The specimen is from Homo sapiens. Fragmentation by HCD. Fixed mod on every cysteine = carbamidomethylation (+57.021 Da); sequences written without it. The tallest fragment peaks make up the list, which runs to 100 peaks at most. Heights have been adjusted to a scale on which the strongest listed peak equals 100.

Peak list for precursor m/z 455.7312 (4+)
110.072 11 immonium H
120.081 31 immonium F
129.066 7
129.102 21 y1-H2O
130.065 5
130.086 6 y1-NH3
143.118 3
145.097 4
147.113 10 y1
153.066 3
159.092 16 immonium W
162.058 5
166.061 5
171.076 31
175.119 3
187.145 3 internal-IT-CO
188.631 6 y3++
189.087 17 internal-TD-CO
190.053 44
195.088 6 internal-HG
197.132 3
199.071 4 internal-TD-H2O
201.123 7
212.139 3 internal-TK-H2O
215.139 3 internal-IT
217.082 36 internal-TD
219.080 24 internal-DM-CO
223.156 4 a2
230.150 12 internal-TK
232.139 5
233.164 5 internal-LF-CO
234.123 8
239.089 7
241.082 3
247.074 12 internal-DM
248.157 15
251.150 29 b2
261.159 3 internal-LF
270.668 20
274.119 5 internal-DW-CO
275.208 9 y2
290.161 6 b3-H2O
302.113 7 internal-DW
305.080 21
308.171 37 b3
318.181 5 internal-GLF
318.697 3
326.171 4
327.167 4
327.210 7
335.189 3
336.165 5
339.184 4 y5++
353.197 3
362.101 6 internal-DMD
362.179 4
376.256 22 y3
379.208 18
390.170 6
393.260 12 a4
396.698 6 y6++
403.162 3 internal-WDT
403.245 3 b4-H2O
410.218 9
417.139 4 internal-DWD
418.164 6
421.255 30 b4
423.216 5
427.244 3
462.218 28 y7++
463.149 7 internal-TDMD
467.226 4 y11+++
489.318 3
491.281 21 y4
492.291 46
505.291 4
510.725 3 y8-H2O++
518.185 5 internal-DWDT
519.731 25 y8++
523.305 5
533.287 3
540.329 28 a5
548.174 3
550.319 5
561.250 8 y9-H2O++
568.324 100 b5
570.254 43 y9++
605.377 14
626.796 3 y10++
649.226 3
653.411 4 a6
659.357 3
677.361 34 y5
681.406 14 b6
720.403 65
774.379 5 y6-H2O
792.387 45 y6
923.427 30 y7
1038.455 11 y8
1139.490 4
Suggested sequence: LHGLFITDMDWDTKK
Estimated confidence: confident, 99%
Runners-up: n/a
Modifications: none
Calculated monoisotopic mass: 1818.8975 Da
Precursor error: -1.0 ppm
Protein match: Beta,beta-carotene 15,15'-dioxygenase (BCO1, Q9HAY6)
Observed mass: 1818.896 Da
Order not shown by the fragments: L1-H2